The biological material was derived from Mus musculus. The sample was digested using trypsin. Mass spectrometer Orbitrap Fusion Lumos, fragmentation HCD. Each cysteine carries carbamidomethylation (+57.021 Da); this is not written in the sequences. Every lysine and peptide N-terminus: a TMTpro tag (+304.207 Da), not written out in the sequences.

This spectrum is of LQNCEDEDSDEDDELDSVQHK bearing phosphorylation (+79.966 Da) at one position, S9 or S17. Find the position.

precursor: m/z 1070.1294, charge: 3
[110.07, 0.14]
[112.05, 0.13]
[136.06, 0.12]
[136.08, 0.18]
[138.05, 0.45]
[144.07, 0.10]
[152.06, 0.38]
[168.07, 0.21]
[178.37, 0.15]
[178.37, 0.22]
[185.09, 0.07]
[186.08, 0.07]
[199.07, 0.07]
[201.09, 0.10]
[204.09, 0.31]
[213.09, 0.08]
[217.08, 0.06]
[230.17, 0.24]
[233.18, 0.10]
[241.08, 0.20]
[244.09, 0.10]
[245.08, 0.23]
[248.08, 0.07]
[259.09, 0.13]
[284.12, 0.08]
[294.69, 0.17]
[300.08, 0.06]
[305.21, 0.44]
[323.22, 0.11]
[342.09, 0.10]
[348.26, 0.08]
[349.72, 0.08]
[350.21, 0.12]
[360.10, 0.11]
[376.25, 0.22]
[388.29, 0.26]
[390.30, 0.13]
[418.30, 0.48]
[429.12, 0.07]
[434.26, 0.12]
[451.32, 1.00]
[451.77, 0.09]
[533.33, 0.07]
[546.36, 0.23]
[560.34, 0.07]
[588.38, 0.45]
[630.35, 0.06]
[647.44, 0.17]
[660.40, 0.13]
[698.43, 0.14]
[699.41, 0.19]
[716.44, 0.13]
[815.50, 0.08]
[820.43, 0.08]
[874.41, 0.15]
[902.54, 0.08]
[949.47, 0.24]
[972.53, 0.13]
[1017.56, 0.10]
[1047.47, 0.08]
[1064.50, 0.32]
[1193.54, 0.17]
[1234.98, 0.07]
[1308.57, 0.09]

The site is S9, and the peptide is written LQNCEDEDS(+79.97)DEDDELDSVQHK. Ion evidence (y5 2+ at 451.77, y5 at 902.54 and y6 at 1017.56) fits S9, not S17.

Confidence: near certain
Identified fragments: 451.32 [y1]; 418.30 [b1]; 588.38 [y2]; 305.21 [whole tag]; 1064.50 [b6]; 949.47 [b5]; 245.08 [internal ED]; 546.36 [b2]; 699.41 [y3-NH3]; 294.69 [y2 2+]; 1193.54 [b7]; 110.07 [immonium H]; 698.43 [y3-H2O]; 660.40 [b3]; 390.30 [a1]; 716.44 [y3]; 350.21 [y3-NH3 2+]; 360.10 [internal DED]; 1017.56 [y6]; 342.09 [internal DED-H2O]; 1308.57 [b8]; 451.77 [y5 2+]; 902.54 [y5]; 815.50 [y4]; 820.43 [b4]; 1047.47 [b6-NH3]; 630.35 [y8 2+]; 217.08 [internal ED-CO]